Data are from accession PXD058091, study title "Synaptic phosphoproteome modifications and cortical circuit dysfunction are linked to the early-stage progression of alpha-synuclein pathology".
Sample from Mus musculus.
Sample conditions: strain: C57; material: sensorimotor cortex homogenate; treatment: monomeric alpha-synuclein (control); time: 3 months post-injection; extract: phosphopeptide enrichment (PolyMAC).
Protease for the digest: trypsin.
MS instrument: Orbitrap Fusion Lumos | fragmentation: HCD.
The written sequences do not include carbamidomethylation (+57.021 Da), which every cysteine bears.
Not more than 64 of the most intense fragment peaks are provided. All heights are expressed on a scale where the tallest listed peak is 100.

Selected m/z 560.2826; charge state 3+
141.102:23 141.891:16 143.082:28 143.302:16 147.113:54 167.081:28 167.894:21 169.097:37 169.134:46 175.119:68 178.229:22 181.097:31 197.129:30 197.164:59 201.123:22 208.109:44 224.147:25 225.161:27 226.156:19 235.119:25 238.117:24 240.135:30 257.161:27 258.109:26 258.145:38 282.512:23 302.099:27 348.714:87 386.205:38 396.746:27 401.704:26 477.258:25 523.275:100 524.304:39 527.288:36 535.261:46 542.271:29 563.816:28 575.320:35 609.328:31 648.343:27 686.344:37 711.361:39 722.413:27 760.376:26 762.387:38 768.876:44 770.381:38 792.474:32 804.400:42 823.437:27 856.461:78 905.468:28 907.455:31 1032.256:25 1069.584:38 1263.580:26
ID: AADLRQDFNLMEQK
Probability: 99%
Theoretical neutral mass: 1677.8145 Da | Mass error: +6.9 ppm | Intensity explained: 28% | Bonds covered: 9 of 13 | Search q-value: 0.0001 | Protein: Beta-adducin (Add2, Q9QYB8) | Protein's organism: Mus musculus | Measured neutral mass: 1677.826 Da | Residues the ladder does not order: L4-R5, Q6-D7, M11-Q13
Fragment annotation: {"147.11": "y(1)", "535.26": "y(4)", "648.34": "y(5)", "762.39": "y(6)", "711.36": "y(11) 2+", "768.88": "y(12) 2+", "804.40": "y(13) 2+", "143.08": "b(2)", "258.11": "b(3)", "527.29": "b(5)", "770.38": "b(7)", "257.16": "y(2)-H2O", "258.15": "y(2)-NH3", "386.21": "y(3)-H2O", "760.38": "y(12)-NH3 2+"}